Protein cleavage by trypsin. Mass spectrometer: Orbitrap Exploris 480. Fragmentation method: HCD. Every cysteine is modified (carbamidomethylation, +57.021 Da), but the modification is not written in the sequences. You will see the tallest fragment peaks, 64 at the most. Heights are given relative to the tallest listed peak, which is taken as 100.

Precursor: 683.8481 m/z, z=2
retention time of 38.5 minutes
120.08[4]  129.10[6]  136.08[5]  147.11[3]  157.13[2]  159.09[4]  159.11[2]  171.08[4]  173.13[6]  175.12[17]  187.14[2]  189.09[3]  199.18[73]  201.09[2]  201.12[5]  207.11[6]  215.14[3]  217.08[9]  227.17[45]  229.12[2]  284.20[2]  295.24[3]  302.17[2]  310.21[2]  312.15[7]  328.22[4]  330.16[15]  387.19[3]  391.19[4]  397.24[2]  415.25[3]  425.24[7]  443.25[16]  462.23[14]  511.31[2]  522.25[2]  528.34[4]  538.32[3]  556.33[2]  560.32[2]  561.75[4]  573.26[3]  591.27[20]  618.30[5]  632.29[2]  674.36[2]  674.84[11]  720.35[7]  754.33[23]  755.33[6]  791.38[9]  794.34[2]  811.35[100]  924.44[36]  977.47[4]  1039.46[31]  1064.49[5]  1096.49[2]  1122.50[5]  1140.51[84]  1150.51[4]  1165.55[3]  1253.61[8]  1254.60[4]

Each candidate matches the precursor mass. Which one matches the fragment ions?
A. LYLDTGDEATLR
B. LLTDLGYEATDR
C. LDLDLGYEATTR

Answer: B

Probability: 99%
Ion assignments:
immonium Y	136.08
y1	175.12
internal LT-CO	187.14
internal TD-CO	189.09
a2	199.18
internal EA	201.09
internal DL-CO	201.12
internal LT	215.14
internal TD	217.08
b2	227.17
internal DL	229.12
b3-H2O	310.21
internal LTD-H2O	312.15
b3	328.22
internal LTD	330.16
internal TDLG	387.19
y3	391.19
a4	415.25
b4-H2O	425.24
b4	443.25
y4	462.23
a5	528.34
b5-H2O	538.32
b5	556.33
y10-H2O²⁺	561.75
y5-H2O	573.26
y5	591.27
y11-H2O²⁺	618.30
precursor-H2O²⁺	674.84
y6	754.33
y7	811.35
y8	924.44
y9	1039.46
y10-H2O	1122.50
y10	1140.51